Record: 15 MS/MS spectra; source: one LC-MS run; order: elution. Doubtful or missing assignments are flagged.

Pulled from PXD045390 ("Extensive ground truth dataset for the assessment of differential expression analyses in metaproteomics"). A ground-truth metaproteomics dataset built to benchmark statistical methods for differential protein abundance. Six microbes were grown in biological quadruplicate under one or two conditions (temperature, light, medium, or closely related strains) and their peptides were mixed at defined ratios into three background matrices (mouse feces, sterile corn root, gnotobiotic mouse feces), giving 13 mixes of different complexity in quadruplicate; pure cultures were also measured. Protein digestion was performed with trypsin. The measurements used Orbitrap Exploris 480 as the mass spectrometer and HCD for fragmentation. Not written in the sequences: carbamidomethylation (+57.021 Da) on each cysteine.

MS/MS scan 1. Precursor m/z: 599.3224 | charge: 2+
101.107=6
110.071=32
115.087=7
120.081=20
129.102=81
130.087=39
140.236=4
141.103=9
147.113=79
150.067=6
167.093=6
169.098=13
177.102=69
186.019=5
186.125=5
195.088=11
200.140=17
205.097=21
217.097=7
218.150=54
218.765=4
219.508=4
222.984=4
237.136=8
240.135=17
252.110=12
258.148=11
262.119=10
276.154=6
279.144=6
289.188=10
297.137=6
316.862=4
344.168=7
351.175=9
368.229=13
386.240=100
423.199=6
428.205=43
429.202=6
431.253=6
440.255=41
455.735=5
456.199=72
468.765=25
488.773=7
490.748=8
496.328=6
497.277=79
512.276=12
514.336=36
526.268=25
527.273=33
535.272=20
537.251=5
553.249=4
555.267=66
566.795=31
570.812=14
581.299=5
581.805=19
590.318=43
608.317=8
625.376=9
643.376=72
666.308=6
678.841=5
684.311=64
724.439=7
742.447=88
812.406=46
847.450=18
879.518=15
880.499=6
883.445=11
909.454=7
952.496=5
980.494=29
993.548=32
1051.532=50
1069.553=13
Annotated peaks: no ion series assigned
ID: no peptide assigned

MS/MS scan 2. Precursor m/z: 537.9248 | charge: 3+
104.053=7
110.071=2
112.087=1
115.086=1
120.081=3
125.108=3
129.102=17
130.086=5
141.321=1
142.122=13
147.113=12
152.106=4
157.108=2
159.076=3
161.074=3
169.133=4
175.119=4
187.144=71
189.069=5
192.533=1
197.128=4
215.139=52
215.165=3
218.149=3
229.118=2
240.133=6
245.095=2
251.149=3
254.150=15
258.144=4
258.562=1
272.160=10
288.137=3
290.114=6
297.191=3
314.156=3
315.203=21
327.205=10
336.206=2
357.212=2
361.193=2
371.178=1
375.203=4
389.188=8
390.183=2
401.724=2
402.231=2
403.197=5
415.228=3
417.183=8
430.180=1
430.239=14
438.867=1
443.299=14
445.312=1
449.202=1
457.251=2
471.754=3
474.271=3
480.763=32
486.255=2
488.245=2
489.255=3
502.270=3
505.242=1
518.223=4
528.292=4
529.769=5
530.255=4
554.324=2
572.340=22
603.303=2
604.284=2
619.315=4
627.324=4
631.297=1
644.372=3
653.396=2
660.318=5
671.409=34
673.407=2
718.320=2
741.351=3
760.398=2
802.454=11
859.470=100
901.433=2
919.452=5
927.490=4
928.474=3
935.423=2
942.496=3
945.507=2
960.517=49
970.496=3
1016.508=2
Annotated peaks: no ion series assigned
ID: no reliable match
Several fragments fit a peptide of similar m/z: ITGMVEKPAK (2+), giving y1+ 147.113, b2+ 215.139, y2+ 218.149, b3+ 272.160, y3+ 315.203, y4+ 443.299, b5+ 502.270, y5+ 572.340, y6+ 671.409, y7+ 802.454, y8+ 859.470, y9+ 960.517

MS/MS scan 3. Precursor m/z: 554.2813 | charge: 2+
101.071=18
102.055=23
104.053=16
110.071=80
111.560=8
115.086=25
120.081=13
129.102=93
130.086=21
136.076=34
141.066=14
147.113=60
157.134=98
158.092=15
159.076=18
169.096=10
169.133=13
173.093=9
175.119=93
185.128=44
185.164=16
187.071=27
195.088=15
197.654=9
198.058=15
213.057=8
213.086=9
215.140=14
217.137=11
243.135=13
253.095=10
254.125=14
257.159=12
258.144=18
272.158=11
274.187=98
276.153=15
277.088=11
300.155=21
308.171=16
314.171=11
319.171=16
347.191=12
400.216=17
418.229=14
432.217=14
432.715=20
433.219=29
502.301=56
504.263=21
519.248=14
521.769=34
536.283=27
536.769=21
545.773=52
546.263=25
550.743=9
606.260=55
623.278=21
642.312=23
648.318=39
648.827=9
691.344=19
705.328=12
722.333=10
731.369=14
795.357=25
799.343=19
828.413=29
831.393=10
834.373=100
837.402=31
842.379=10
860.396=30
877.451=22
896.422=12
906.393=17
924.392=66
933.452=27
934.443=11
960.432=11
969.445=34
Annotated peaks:
175.119,y1+ +R
274.187,y2+ +V
502.301,y4+ +VE
837.402,y7+ +GYD
606.260,b5+
705.328,b6+ +V
834.373,b7+ +E
933.452,b8+ +V
158.092,y1-NH3+
257.159,y2-NH3+
254.125,b2-NH3+
545.773,prec-NH3++
102.055,imm. E
136.076,imm. Y
ID: NRGYDVEVR (confidence 75%)

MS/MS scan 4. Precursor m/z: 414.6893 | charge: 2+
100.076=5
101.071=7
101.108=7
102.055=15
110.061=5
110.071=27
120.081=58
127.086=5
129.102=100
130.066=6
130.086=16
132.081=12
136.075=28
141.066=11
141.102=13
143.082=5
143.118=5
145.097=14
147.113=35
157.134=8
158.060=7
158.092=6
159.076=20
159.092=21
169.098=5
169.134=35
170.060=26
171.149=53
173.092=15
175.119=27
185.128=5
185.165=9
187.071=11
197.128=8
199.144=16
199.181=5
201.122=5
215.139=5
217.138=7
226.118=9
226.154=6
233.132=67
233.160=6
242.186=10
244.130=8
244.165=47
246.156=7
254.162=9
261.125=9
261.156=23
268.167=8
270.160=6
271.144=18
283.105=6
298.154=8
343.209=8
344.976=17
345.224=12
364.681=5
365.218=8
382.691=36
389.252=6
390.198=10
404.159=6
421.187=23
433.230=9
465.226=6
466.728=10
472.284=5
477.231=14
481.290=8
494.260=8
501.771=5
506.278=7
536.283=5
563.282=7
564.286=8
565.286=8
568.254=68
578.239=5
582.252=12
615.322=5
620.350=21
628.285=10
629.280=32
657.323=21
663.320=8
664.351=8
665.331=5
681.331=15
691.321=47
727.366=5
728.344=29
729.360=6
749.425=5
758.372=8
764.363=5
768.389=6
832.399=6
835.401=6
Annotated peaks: no ion series assigned
ID: no confident match

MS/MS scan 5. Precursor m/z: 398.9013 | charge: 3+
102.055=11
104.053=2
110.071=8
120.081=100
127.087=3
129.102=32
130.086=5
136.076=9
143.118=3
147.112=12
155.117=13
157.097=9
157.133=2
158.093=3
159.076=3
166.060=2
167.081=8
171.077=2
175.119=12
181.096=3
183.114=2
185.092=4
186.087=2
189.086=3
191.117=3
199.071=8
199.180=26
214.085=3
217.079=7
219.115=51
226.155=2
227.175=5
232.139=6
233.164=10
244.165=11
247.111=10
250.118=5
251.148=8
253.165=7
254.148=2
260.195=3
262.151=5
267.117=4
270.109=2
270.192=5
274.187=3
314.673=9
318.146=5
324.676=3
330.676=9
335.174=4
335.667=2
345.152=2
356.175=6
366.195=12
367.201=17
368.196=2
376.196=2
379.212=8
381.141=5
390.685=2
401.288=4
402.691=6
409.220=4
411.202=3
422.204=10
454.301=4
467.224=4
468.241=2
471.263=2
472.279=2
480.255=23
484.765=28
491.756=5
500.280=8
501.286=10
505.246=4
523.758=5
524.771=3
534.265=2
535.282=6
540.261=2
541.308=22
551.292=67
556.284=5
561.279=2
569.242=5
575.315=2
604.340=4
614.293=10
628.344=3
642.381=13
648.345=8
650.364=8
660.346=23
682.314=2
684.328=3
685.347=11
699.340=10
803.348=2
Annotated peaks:
175.119,y1+ +R
262.151,y2+ +S
376.196,y3+ +N
699.340,y6+ +PPE
484.765,y8++ +IR
541.308,y9++ +I
227.175,b2+ +II
158.093,y1-NH3+
682.314,y6-NH3+
199.180,a2+
102.055,imm. E
ID: IIIRPPENSR (confidence 90%)
Theoretical neutral mass: 1193.6881 Da
Matched intensity: 14%
Bond coverage: 6 of 9
Order not shown by the fragments: I3-R4, P5-E7
Probable second peptide in the scan: M(ox)VATFGR (2+), giving y2+ 232.139, b2+ 247.111, b3+ 318.146, y4+ 480.255, y5+ 551.292, y6+ 650.364

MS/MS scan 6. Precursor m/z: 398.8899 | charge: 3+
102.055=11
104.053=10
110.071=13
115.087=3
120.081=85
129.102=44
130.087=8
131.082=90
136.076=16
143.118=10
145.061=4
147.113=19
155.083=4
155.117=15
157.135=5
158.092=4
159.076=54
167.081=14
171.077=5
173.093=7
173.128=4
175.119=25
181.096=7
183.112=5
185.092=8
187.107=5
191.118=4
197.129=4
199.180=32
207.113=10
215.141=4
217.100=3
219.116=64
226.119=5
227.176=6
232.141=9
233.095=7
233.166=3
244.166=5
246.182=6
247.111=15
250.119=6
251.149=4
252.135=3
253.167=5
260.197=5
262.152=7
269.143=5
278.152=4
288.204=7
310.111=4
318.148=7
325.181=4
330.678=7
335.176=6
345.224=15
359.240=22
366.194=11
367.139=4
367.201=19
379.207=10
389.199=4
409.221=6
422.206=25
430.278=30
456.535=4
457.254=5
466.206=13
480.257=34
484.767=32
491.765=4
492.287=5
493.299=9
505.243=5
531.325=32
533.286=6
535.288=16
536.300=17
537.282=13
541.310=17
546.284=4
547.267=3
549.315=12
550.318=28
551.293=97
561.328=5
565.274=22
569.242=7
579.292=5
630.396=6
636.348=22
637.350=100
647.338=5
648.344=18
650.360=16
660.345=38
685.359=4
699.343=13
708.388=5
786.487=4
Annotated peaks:
175.119,y1+ +R
288.204,y2+ +I
359.240,y3+ +A
430.278,y4+ +A
531.325,y5+ +T
630.396,y6+ +V
786.487,y8+ +GV
466.206,b5+
565.274,b6+ +V
158.092,y1-NH3+
547.267,b6-H2O+
129.102,a2+
537.282,a6+
110.071,imm. H
ID: VGDHGVVTAAIR (confidence 98%)
Theoretical neutral mass: 1193.6517 Da
Matched intensity: 16%
Bond coverage: 8 of 11
Order not shown by the fragments: V1-H4
Probable second peptide in the scan: M(ox)VATFGR (2+), giving y2+ 232.141, b2+ 247.111, b3+ 318.148, y3+ 379.207, y4+ 480.257, y5+ 551.293, y6+ 650.360

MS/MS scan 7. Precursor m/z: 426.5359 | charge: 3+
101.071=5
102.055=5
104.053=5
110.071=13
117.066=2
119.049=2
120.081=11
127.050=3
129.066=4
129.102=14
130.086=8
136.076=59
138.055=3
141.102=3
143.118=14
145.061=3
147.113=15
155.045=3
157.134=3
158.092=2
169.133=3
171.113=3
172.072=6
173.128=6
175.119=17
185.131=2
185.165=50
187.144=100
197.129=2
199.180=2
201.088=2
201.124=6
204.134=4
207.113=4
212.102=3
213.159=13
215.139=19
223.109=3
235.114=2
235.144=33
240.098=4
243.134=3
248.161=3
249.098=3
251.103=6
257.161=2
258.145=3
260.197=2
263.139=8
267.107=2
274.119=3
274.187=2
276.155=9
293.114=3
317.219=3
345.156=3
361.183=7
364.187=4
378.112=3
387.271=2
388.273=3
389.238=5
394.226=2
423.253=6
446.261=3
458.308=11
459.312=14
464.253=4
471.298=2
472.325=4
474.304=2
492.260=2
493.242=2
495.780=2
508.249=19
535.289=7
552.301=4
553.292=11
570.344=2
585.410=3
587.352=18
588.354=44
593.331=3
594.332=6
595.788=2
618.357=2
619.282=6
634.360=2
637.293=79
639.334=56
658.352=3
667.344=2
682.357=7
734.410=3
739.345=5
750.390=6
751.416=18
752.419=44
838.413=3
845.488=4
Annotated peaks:
147.113,y1+ +K
204.134,y2+ +G
317.219,y3+ +I
739.345,y6+ +FDC
838.413,y7+ +V
595.788,y11++
145.061,b2+ +SG
129.102,y1-H2O+
130.086,y1-NH3+
127.050,b2-H2O+
117.066,a2+
110.071,imm. H
120.081,imm. F
ID: SGASHVFDCIGK (confidence 80%)

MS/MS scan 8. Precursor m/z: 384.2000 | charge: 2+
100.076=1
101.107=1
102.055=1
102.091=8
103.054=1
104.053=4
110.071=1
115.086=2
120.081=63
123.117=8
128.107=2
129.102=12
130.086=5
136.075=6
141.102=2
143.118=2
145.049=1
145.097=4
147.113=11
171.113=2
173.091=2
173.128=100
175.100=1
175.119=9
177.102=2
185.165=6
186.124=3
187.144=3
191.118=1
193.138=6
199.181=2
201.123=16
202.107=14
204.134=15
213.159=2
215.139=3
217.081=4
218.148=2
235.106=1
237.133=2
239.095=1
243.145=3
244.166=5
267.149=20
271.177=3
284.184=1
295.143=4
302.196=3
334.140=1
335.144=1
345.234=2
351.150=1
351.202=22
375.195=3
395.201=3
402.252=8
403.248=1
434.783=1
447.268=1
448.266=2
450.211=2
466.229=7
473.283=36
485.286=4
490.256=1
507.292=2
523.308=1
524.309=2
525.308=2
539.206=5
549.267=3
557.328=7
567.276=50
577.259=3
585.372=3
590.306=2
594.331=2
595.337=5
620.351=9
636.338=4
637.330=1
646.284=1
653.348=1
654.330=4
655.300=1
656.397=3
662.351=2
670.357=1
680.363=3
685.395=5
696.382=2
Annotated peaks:
147.113,y1+ +K
204.134,y2+ +G
351.202,y3+ +F
466.229,y4+ +D
567.276,y5+ +T
680.363,y6+ +L
201.123,b2+ +SL
129.102,y1-H2O+
130.086,y1-NH3+
186.124,y2-H2O+
549.267,y5-H2O+
662.351,y6-H2O+
173.128,a2+
375.195,prec-H2O++
187.144,internal LT-CO
215.139,internal LT
217.081,internal TD
101.107,imm. K
120.081,imm. F
ID: SLTDFGK (confidence 95%)
Theoretical neutral mass: 766.3861 Da
Matched intensity: 55%
Bond coverage: 6 of 6
Order not shown by the fragments: none

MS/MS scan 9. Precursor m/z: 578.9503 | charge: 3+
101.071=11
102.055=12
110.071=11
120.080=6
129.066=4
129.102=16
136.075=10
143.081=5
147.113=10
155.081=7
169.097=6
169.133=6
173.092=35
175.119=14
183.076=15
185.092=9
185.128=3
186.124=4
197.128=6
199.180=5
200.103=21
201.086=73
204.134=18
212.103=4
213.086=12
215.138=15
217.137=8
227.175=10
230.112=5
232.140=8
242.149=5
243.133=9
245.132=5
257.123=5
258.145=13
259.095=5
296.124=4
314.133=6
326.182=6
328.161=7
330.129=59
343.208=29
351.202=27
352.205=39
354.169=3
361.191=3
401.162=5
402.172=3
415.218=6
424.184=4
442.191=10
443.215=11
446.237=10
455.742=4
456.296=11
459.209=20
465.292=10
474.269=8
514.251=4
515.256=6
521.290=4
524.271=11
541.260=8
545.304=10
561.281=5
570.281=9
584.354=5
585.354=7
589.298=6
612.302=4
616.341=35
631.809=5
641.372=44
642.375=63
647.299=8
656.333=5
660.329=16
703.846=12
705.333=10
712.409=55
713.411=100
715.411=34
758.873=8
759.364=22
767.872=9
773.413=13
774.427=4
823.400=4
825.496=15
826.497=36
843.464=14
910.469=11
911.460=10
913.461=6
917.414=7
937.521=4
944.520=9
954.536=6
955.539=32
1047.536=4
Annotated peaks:
175.119,y1+ +R
232.140,y2+ +G
474.269,y4+ +IE
589.298,y5+ +D
660.329,y6+ +A
773.413,y7+ +L
910.469,y8+ +H
455.742,y8++
1047.536,y9+ +H
524.271,y9++
647.299,y11++ +MD
703.846,y12++ +L
767.872,y13++ +Q
200.103,b2+ +AQ
328.161,b3+ +Q
515.256,y9-H2O++
758.873,y13-H2O++
759.364,y13-NH3++
823.400,y14-NH3++
183.076,b2-NH3+
101.071,imm. Q
102.055,imm. E
110.071,imm. H
ID: AQQLMDHHLADIEGR picked at isotope +1 (confidence 90%)
Theoretical neutral mass: 1732.8315 Da
Matched intensity: 18%
Bond coverage: 11 of 14
Order not shown by the fragments: A1-Q2, M5-D6, I12-E13
Probable second peptide in the scan: AEEIAGQLPAR (2+), giving b2+ 201.086, b3+ 330.129, y3+ 343.208, b4+ 443.215, y4+ 456.296, b5+ 514.251, y5+ 584.354, y6+ 641.372, y7+ 712.409, y8+ 825.496, y9+ 954.536

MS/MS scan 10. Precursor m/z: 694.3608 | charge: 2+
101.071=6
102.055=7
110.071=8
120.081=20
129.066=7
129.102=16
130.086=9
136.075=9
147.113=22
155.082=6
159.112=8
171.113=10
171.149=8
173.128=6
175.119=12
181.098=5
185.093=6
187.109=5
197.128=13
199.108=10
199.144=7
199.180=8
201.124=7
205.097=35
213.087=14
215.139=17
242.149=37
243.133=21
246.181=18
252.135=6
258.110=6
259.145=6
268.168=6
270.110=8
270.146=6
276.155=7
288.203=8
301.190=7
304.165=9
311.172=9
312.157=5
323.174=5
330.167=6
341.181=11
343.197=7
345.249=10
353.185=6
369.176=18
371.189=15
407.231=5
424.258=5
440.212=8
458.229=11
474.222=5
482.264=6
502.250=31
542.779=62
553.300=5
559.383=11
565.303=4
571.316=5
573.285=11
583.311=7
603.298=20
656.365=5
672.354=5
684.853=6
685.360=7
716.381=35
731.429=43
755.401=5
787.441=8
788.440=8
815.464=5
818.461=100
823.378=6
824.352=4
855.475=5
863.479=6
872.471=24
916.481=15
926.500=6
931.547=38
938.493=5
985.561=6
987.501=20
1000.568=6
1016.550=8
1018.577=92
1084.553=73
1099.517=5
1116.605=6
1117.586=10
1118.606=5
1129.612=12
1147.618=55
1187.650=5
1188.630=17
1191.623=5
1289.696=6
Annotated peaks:
147.113,y1+ +K
276.155,y2+ +E
502.250,y4+ +PE
603.298,y5+ +T
716.381,y6+ +I
872.471,y8+ +GV
987.501,y9+ +D
1084.553,y10+ +P
542.779,y10++
205.097,b2+ +FG
304.165,b3+ +V
129.102,y1-H2O+
130.086,y1-NH3+
583.311,y11-H2O++
270.110,internal PDG
312.157,internal VPD
369.176,internal GVPD
482.264,internal PDGVI
102.055,imm. E
120.081,imm. F
ID: FGVPDGVITPEEK (confidence 98%)
Theoretical neutral mass: 1386.7031 Da
Matched intensity: 31%
Bond coverage: 9 of 12
Order not shown by the fragments: F1-G2, G6-V7, P10-E11
Probable second peptide in the scan: GAIESLSGDTLVVK (2+), giving b2+ 129.066, b3+ 242.149, y2+ 246.181, y3+ 345.249, b4+ 371.189, y5+ 559.383, y7+ 731.429, y8+ 818.461, y9+ 931.547, y10+ 1018.577, y11+ 1147.618

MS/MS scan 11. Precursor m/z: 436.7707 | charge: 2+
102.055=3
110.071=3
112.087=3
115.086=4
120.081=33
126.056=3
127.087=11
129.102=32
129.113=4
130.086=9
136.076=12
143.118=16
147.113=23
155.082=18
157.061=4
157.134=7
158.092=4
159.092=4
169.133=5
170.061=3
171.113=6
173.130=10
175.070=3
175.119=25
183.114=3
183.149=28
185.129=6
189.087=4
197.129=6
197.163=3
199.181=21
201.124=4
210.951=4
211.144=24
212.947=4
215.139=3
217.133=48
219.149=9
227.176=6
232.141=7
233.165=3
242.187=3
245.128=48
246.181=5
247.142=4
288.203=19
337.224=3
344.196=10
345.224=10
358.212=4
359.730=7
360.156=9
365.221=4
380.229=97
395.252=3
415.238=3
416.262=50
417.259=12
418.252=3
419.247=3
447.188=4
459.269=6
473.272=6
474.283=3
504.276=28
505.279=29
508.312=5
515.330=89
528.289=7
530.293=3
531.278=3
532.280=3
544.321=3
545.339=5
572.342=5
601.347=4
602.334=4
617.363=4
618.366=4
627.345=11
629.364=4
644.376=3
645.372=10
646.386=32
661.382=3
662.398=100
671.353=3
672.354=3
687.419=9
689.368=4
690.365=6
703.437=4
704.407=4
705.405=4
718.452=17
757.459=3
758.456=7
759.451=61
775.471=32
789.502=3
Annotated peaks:
175.119,y1+ +R
232.141,y2+ +G
345.224,y3+ +L
416.262,y4+ +A
515.330,y5+ +V
662.398,y6+ +F
759.451,y7+ +P
380.229,y7++
211.144,b2+ +IP
358.212,b3+ +F
158.092,y1-NH3+
645.372,y6-NH3+
183.149,a2+
143.118,internal VA-CO
157.134,internal AL-CO
171.113,internal VA
185.129,internal AL
217.133,internal PF-CO
219.149,internal FV-CO
245.128,internal PF
247.142,internal FV
344.196,internal PFV
112.087,imm. R-NH3
120.081,imm. F
129.113,imm. R
ID: IPFVALGR (confidence 98%)
Theoretical neutral mass: 871.5280 Da
Matched intensity: 56%
Bond coverage: 7 of 7
Order not shown by the fragments: none

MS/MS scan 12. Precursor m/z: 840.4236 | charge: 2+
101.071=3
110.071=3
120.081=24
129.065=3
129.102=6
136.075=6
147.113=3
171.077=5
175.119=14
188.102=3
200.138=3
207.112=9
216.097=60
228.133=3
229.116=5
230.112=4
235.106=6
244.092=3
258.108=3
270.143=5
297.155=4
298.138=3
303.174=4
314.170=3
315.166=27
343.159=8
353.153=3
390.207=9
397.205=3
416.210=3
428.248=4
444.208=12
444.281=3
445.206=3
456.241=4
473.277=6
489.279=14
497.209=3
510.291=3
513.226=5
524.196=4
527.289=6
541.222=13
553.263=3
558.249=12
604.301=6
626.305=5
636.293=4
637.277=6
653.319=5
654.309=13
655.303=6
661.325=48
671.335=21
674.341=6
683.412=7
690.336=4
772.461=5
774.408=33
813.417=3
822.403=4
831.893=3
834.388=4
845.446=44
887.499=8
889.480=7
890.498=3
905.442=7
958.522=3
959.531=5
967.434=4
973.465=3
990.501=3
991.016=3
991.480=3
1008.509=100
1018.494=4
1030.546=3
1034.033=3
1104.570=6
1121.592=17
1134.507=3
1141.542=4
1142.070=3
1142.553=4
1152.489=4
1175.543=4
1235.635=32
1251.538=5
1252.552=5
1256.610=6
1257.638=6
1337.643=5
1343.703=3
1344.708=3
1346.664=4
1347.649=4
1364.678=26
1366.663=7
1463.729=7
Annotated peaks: no ion series assigned
ID: not identified

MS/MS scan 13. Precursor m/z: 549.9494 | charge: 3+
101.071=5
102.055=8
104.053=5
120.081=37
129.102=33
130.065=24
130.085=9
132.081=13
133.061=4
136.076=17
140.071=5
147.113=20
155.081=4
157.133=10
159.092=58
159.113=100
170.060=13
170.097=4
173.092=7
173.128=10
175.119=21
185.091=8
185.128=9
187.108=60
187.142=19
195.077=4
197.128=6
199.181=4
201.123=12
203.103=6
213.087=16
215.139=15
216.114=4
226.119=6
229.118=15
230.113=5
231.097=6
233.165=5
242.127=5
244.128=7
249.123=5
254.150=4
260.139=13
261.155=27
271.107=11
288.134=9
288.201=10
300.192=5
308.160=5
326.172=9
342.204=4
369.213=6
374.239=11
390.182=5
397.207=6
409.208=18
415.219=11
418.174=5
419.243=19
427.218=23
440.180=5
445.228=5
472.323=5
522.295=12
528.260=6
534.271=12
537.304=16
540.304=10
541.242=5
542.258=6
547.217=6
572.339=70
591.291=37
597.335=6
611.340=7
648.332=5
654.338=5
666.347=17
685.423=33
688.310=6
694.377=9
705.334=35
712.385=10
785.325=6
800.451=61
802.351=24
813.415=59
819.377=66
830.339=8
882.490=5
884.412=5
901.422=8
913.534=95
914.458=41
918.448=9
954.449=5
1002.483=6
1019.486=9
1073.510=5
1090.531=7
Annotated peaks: no ion series assigned
ID: not identified
Several fragments fit a peptide of similar m/z: SVLDLPSGALK (2+), giving y1+ 147.113, b2+ 187.108, b3+ 300.192, b4+ 415.219, y6+ 572.339, y7+ 685.423, b7+ 712.385, y8+ 800.451, y9+ 913.534

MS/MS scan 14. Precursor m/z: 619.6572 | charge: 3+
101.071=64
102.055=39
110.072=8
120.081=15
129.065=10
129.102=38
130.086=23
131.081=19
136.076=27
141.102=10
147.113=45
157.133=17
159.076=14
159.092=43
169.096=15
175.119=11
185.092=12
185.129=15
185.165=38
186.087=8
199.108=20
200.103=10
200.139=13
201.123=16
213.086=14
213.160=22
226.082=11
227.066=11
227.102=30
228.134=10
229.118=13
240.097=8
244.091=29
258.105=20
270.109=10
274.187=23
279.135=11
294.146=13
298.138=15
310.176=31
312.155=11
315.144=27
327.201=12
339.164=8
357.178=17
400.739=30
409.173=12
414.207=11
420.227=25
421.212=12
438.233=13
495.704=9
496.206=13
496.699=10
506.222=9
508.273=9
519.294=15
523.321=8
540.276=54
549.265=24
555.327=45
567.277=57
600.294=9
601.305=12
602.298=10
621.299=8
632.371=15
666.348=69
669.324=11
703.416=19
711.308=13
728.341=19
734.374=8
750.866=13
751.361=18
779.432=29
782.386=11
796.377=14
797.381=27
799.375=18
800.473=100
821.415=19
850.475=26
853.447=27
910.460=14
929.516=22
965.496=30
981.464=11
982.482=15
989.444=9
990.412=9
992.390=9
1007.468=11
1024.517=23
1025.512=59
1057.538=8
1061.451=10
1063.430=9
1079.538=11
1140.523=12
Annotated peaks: no ion series assigned
ID: not identified
Several fragments fit a peptide of similar m/z: AGWVENAAQEPALVAAMK (3+), giving b2+ 129.065, y1+ 147.113, b3+ 315.144, y4+ 420.227, y5+ 519.294, y7+ 703.416, b7+ 728.341, b8+ 799.375, y8+ 800.473, y9+ 929.516

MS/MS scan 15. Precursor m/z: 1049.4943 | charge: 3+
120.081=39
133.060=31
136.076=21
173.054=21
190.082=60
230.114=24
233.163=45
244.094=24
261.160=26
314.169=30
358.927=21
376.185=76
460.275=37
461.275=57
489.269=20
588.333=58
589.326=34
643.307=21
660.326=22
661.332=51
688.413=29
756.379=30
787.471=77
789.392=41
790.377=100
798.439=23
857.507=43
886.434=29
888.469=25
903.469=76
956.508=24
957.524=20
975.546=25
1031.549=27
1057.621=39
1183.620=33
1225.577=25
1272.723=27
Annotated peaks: no ion series assigned
ID: not identified
Several fragments fit a peptide of similar m/z: ALEIAEEKEAVAQFGSSDSGASLGDILGAALK (3+), giving b3+ 314.169, b7+ 756.379, y9+ 857.507, y11+ 1057.621, b11+ 1183.620, y14+ 1272.723